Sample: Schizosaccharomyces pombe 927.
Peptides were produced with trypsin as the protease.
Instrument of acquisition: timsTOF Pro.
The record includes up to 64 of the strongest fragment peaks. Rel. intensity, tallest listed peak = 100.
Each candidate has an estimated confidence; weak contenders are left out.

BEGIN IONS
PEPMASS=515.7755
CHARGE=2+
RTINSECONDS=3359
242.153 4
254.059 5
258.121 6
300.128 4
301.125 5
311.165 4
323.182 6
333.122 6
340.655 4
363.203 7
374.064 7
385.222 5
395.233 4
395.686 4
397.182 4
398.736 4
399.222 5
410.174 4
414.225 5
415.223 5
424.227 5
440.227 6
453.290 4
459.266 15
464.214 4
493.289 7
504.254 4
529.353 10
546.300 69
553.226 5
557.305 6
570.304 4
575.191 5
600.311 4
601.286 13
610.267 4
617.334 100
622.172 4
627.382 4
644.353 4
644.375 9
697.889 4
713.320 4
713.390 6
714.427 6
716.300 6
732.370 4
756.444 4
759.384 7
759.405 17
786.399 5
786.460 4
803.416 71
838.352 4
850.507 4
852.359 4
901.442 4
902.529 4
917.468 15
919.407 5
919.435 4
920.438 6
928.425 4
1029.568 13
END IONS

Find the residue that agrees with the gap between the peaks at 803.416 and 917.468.
Difference 114.052, in line with asparagine (N) (residue mass 114.043).

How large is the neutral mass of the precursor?
1029.536 Da, from (m/z − 1.00728) × 2.

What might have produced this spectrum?
- LNWASGGGLR	99%

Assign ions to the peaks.
385.222 -> y4-NH3, 397.182 -> b3-NH3, 459.266 -> y5, 546.300 -> y6, 600.311 -> y7-NH3, 617.334 -> y7, 786.399 -> y8-NH3, 803.416 -> y8, 917.468 -> y9

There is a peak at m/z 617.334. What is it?
The peak at m/z 617.334 is the ion y7, which here means the last 7 residues (ASGGGLR), charge 1+.